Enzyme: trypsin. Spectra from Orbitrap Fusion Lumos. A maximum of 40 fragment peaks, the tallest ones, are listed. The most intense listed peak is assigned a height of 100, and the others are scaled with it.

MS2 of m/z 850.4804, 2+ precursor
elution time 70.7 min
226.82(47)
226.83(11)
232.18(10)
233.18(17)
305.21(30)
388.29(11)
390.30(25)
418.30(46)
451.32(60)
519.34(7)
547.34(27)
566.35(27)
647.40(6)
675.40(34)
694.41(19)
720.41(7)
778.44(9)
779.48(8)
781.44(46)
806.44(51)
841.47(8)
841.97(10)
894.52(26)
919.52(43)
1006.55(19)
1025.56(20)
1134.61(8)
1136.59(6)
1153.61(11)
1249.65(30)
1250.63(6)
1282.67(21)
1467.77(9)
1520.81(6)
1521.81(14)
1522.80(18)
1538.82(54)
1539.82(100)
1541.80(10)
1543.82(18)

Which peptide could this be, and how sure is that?
[TMTpro]-IEQMLSQDK[TMTpro]
How sure: very strong, 99%

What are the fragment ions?
305.21,whole tag
390.30,a_1
418.30,b_1
451.32,y_1
519.34,a_2
547.34,b_2
566.35,y_2
647.40,a_3
675.40,b_3
694.41,y_3
778.44,a_4
781.44,y_4
806.44,b_4
841.47,prec-H2O 2+
841.97,prec-NH3 2+
894.52,y_5
919.52,b_5
1006.55,b_6
1025.56,y_6
1134.61,b_7
1136.59,y_7-NH3
1153.61,y_7
1249.65,b_8
1282.67,y_8

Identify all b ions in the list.
b1, b2, b3, b4, b5, b6, b7 and b8.

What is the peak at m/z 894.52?
The peak at m/z 894.52 is the ion y_5, which here means the last 5 residues (LSQDK), charge 1+.

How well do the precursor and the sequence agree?
The calculated m/z equals 850.4809; accordingly, the error equals -0.5 ppm.

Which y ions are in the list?
y1, y2, y3, y4, y5, y6, y7 and y8.